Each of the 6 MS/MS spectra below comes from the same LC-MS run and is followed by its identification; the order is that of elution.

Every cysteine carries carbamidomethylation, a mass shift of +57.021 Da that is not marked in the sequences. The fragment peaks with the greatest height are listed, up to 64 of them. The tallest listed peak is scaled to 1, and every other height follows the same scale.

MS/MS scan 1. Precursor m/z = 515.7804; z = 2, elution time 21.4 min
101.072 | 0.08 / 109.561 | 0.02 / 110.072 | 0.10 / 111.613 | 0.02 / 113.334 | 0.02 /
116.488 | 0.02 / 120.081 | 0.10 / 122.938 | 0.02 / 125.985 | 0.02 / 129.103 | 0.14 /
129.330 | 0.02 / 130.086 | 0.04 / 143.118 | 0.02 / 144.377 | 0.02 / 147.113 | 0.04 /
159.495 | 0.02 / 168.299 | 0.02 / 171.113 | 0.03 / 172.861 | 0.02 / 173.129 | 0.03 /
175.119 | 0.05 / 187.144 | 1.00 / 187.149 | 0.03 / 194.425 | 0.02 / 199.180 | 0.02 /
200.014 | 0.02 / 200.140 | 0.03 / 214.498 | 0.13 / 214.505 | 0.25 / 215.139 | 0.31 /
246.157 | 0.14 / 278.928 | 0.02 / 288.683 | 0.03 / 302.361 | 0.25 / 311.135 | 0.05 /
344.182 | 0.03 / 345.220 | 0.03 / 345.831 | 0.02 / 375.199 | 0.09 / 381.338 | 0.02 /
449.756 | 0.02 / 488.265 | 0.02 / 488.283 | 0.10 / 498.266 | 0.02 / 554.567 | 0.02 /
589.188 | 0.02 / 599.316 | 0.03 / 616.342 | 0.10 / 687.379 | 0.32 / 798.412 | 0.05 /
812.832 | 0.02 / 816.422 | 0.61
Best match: TLEAQLEAR
P(correct): 99%
Interpreted peaks: 175.119 = y1 | 246.157 = y2 | 375.199 = y3 | 488.283 = y4 | 616.342 = y5 | 687.379 = y6 | 816.422 = y7 | 215.139 = b2 | 344.182 = b3 | 599.316 = y5-NH3 | 798.412 = y7-H2O | 187.144 = a2 | 101.072 = Imm-Q

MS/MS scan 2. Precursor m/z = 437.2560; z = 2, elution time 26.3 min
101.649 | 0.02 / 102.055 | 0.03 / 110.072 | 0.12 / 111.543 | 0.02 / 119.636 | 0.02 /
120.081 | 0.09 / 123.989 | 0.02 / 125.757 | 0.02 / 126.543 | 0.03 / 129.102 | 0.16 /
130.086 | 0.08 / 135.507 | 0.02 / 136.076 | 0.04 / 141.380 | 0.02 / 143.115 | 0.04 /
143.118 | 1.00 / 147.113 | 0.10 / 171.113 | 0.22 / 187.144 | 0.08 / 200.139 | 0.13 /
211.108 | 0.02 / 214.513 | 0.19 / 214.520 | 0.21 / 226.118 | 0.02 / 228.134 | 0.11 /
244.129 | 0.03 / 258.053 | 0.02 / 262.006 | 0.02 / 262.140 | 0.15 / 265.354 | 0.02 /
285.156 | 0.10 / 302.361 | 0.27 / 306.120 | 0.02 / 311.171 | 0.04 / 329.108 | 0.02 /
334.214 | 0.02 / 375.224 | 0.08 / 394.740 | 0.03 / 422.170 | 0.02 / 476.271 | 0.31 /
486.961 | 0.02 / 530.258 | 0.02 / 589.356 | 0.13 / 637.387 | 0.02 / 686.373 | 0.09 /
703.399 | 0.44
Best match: GLNITLDK
P(correct): 99%
Interpreted peaks: 147.113 = y1 | 262.140 = y2 | 375.224 = y3 | 476.271 = y4 | 589.356 = y5 | 703.399 = y6 | 171.113 = b2 | 285.156 = b3 | 129.102 = y1-H2O | 130.086 = y1-NH3 | 244.129 = y2-H2O | 686.373 = y6-NH3 | 143.118 = a2 | 200.139 = internal LN-CO | 228.134 = internal LN

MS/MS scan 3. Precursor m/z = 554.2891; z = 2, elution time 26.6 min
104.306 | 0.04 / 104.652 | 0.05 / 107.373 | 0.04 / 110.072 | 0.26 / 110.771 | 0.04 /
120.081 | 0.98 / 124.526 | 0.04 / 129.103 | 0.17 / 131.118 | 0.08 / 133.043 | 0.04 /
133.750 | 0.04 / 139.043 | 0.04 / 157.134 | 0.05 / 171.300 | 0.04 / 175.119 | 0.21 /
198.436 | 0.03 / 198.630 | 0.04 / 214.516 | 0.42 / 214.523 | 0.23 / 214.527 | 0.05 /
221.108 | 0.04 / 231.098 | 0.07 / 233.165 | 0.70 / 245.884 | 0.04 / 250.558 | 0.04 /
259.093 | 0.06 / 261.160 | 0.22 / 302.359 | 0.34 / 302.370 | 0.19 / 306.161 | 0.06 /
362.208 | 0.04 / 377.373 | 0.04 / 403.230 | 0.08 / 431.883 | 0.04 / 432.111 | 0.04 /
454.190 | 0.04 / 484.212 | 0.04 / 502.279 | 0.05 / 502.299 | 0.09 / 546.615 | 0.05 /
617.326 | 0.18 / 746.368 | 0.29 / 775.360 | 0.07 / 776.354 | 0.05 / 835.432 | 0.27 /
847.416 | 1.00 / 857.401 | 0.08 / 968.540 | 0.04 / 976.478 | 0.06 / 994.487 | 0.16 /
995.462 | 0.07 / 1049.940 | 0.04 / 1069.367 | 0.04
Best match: LFTEDVVER
P(correct): 99%
Interpreted peaks: 175.119 = y1 | 403.230 = y3 | 502.299 = y4 | 617.326 = y5 | 746.368 = y6 | 847.416 = y7 | 994.487 = y8 | 261.160 = b2 | 362.208 = b3 | 976.478 = y8-H2O | 233.165 = a2 | 231.098 = internal TE | 120.081 = Imm-F

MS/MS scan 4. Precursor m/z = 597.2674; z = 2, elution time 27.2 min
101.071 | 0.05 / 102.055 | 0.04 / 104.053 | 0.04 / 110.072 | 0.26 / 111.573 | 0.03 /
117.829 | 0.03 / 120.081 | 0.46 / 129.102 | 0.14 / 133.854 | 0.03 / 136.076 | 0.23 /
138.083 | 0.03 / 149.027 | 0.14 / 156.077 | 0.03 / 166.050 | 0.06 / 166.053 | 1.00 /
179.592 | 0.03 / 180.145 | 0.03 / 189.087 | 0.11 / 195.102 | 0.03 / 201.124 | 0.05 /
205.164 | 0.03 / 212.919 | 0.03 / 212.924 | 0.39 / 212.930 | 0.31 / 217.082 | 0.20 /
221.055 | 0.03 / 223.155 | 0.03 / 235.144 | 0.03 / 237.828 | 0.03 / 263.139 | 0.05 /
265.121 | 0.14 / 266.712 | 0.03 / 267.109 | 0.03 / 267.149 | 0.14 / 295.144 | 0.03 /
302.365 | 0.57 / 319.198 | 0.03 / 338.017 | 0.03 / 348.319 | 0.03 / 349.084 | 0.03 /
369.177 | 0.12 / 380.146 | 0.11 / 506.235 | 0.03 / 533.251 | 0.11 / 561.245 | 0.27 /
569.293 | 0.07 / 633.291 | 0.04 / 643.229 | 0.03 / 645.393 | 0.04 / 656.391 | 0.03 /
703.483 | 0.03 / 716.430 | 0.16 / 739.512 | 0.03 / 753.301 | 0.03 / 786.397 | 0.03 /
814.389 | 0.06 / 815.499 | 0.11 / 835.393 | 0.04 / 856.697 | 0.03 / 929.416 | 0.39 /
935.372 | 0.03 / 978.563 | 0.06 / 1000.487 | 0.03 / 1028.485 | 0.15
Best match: FFEHPGVDVM(ox)
P(correct): 98%
Interpreted peaks: 166.053 = y1 | 265.121 = y2 | 380.146 = y3 | 633.291 = y6 | 295.144 = b2 | 561.245 = b4 | 814.389 = b7 | 929.416 = b8 | 1028.485 = b9 | 201.124 = y2-CH4SO | 569.293 = y6-CH4SO | 835.393 = y8-CH4SO | 267.149 = a2 | 533.251 = a4 | 786.397 = a7 | 1000.487 = a9 | 267.109 = internal EH | 369.177 = internal PGVD | 102.055 = Imm-E | 104.053 = Imm-M | 110.072 = Imm-H | 120.081 = Imm-F

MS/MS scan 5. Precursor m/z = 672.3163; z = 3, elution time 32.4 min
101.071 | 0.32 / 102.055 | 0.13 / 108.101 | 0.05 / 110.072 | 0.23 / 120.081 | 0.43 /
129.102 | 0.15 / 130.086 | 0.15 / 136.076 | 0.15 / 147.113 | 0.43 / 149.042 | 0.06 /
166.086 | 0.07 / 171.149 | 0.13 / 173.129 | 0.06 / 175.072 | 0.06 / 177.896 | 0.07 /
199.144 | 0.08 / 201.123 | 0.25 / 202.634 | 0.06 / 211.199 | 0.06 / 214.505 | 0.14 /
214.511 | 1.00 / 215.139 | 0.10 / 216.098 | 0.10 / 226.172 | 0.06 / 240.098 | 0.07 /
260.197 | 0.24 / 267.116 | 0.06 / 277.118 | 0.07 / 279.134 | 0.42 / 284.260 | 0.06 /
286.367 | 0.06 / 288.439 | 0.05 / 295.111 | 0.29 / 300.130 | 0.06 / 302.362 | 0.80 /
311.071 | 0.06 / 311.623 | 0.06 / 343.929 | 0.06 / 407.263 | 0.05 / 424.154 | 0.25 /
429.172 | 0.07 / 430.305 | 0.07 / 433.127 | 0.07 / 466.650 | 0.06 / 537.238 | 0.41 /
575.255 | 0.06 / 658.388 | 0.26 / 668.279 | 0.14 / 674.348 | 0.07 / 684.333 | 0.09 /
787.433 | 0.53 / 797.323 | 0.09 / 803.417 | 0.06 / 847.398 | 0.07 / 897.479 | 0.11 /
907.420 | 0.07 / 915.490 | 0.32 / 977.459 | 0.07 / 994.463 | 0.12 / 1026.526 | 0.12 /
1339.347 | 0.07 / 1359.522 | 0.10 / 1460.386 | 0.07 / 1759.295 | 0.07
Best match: M(ox)FELMESSQQENNAVIK isolated at M+1
P(correct): 99%
Interpreted peaks: 147.113 = y1 | 260.197 = y2 | 430.305 = y4 | 658.388 = y6 | 787.433 = y7 | 915.490 = y8 | 295.111 = b2 | 424.154 = b3 | 537.238 = b4 | 668.279 = b5 | 797.323 = b6 | 129.102 = y1-H2O | 130.086 = y1-NH3 | 897.479 = y8-H2O | 1026.526 = y9-NH3 | 267.116 = a2 | 300.130 = internal NNA | 429.172 = internal ENNA | 101.071 = Imm-Q | 102.055 = Imm-E | 120.081 = Imm-F

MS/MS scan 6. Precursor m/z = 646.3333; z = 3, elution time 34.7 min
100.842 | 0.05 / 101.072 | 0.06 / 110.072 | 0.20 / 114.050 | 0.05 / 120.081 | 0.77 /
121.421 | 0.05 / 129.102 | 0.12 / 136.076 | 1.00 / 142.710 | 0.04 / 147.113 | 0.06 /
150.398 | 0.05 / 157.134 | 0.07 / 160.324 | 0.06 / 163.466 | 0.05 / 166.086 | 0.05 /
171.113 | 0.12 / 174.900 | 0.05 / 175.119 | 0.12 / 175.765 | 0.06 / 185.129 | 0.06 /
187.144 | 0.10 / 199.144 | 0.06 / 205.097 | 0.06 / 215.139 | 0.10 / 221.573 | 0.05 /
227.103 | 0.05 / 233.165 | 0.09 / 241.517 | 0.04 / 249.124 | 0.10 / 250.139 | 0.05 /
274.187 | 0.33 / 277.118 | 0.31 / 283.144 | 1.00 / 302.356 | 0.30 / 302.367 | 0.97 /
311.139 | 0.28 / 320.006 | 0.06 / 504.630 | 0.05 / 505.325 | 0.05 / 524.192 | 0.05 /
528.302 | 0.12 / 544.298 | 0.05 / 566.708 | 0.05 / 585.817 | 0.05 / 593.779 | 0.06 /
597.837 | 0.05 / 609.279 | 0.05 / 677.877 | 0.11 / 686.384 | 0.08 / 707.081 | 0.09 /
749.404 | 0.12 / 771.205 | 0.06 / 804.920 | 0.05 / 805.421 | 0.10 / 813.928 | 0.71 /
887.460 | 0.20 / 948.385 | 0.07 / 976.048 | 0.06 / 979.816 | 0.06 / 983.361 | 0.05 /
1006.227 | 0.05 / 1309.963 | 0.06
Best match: YFEE(me)ALDNVRPSVEVR
P(correct): 85%
Other candidates: YFE(me)EALDNVRPSVEVR 5%
Too few site-determining ions to place the modification firmly.
Interpreted peaks for the first candidate: 175.119 = y1 | 274.187 = y2 | 686.384 = y6 | 528.302 = y9 2+ | 585.817 = y10 2+ | 677.877 = y12 2+ | 749.404 = y13 2+ | 813.928 = y14 2+ | 887.460 = y15 2+ | 311.139 = b2 | 804.920 = y14-H2O 2+ | 283.144 = a2 | 157.134 = internal AL-CO | 185.129 = internal AL | 249.124 = internal FE-CO | 277.118 = internal FE | 120.081 = Imm-F | 136.076 = Imm-Y | 805.421 = y14-H2O 2+ 13C

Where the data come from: Sample source (organism): Legionella pneumophila. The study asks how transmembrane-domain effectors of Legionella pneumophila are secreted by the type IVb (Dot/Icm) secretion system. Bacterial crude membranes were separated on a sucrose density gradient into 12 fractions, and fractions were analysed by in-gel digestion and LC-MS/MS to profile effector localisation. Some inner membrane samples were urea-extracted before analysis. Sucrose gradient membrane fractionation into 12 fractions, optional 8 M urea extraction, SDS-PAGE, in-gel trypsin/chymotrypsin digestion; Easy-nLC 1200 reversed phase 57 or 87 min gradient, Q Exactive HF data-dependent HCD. The protease here was trypsin. Fragmentation technique: HCD.